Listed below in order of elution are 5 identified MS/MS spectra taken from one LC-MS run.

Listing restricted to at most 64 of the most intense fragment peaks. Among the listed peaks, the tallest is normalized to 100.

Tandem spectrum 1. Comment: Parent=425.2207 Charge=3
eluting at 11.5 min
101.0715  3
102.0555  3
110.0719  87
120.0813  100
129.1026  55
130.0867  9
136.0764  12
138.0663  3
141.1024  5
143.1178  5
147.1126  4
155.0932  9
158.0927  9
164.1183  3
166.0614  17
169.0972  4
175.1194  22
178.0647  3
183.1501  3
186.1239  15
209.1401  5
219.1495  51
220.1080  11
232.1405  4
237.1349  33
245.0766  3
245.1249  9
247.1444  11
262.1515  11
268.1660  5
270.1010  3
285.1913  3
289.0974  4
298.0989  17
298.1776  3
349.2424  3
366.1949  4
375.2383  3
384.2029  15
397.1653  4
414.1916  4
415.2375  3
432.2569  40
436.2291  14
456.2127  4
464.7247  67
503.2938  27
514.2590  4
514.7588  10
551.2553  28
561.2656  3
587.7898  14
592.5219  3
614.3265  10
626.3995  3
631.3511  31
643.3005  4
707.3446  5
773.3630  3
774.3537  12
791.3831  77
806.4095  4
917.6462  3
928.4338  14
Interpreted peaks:
mz,ion
120.0813,imm F
110.0719,imm H
791.3831,y7
464.7247,y8++
219.1495,a2
432.2569,y4
237.1349,internal-VH
631.3511,y6
503.2938,y5
175.1194,y1
298.0989,internal-HC[Carbamidomethyl]
384.2029,internal-FVH
587.7898,y10++
928.4338,y8
774.3537,y7-NH3
247.1444,b2
262.1515,y2
614.3265,y6-NH3
158.0927,y1-NH3
245.1249,y2-NH3
209.1401,internal-VH-CO
514.2590,y9++
456.2127,y8-NH3++
643.3005,b5
289.0974,internal-C[Carbamidomethyl]Q
397.1653,internal-VHC[Carbamidomethyl]
270.1010,internal-HC[Carbamidomethyl]-CO
101.0715,imm Q
375.2383,y3
Peptide: VFVHC[Carbamidomethyl]QAGISR (prob. 99%)

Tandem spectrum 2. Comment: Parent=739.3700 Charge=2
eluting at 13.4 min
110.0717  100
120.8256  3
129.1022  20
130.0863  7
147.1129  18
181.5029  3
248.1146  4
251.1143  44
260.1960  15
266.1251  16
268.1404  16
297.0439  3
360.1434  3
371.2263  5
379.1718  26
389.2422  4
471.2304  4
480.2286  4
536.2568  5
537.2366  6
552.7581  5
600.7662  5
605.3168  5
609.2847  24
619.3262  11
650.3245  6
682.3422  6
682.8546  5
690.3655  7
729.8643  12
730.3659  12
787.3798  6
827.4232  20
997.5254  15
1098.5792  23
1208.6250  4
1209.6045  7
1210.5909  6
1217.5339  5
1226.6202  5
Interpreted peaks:
mz,ion
110.0717,imm H
1098.5792,y10
827.4232,y7
129.1022,y1-H2O
147.1129,y1
266.1251,internal-HQ
260.1960,y2
997.5254,y9
730.3659,prec-H2O++
619.3262,y5
690.3655,y6
1209.6045,y11-NH3
130.0863,y1-NH3
682.3422,y12++
536.2568,b10-H2O++
371.2263,y3-H2O
600.7662,b11-H2O++
605.3168,y11-NH3++
1226.6202,y11
1208.6250,y11-H2O
389.2422,y3
Peptide: [Carbamyl]-AHQTGIHATEELK (prob. 99%)

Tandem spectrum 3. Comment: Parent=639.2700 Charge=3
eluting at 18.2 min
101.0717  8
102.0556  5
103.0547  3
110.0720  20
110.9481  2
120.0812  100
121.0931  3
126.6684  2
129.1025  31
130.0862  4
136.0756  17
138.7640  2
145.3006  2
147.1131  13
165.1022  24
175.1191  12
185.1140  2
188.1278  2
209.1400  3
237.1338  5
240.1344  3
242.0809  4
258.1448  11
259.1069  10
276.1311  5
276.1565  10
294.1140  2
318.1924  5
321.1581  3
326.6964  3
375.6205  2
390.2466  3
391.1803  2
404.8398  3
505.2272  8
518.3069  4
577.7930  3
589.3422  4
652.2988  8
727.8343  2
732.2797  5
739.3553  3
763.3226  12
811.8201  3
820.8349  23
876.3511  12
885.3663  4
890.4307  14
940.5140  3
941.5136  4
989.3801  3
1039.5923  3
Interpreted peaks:
mz,ion
120.0812,imm F
129.1025,y1-H2O
820.8349,b13++
147.1131,y1
763.3226,b6
876.3511,b14-H2O++
258.1448,y2-H2O
276.1565,y2
259.1069,b2-NH3
652.2988,y5
505.2272,y4
101.0717,imm Q
102.0556,imm E
276.1311,b2
130.0862,y1-NH3
989.3801,b8-H2O
811.8201,b13-H2O++
391.1803,y3
Peptide: FQN[Deamidated]DRTEDEQFNDEK (prob. 85%); FQNDRTEDEQ[Deamidated]FNDEK (prob. 15%)
Same sequence; the site is what is uncertain.

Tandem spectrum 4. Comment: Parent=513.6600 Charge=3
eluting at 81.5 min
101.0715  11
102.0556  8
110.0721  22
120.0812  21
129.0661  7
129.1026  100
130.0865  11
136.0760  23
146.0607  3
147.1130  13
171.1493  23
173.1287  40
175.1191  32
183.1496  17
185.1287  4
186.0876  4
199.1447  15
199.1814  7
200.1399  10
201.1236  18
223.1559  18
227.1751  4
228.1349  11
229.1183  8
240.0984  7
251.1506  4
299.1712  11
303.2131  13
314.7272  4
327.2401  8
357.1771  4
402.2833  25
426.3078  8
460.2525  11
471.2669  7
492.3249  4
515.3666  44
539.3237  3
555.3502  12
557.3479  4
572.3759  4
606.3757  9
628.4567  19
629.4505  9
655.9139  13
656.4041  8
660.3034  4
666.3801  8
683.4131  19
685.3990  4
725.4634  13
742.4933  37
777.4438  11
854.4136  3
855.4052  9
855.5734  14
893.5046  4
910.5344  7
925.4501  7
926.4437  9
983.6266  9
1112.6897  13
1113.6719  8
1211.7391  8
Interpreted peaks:
mz,ion
515.3666,y4
742.4933,y6
175.1191,y1
402.2833,y3
628.4567,y5
683.4131,b6
855.5734,y7
1112.6897,y9
725.4634,y6-NH3
303.2131,y2
655.9139,y11++
555.3502,b5
101.0715,imm Q
606.3757,y10++
983.6266,y8
666.3801,b6-NH3
327.2401,b3
426.3078,b4
1211.7391,y10
102.0556,imm E
910.5344,b8
893.5046,b8-NH3
492.3249,y8++
357.1771,internal-VEQ
314.7272,y5++
Peptide: KVVVEQLNLLVKR selected as M+1 (prob. 90%)

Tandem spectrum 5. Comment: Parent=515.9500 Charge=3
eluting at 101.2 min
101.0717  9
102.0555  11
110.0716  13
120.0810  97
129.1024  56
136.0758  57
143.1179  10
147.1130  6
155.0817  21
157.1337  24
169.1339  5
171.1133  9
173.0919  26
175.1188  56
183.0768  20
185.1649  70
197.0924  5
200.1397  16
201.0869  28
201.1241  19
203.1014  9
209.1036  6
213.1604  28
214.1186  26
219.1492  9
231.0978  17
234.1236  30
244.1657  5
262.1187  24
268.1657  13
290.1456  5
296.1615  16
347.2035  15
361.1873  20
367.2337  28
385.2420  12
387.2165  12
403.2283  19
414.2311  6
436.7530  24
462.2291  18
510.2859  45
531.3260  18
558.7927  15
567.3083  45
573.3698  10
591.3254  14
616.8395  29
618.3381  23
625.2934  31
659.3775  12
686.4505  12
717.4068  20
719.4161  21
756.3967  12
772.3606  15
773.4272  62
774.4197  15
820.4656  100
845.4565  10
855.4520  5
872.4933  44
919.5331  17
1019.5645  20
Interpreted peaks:
mz,ion
120.0810,imm F
185.1649,internal-IV-CO
773.4272,b7
175.1188,y1
510.2859,y8++
567.3083,y9++
872.4933,y7
234.1236,internal-NF-CO
616.8395,y10++
201.0869,b2
213.1604,internal-IV
214.1186,internal-VN
173.0919,a2
436.7530,y7++
262.1187,internal-NF
361.1873,internal-VNF
183.0768,b2-H2O
1019.5645,y8
403.2283,y3
531.3260,y4
296.1615,b3-H2O
558.7927,y9-NH3++
659.3775,y5
756.3967,b7-NH3
387.2165,y6++
102.0555,a1
101.0717,imm Q
290.1456,y2
Peptide: EAIVNFVNQKLDR (prob. 99%)

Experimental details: The sample was obtained from Homo sapiens. Cytoplasmic protein fraction of PBMCs, tryptic digest, shotgun LC-MS/MS on a Q Exactive. Recorded for this sample: material: peripheral blood mononuclear cells; treatment: inflammatory stimulation plus dexamethasone; extract: cytoplasmic proteins. Enzyme used for proteolysis: trypsin. Fragment ions were generated by HCD.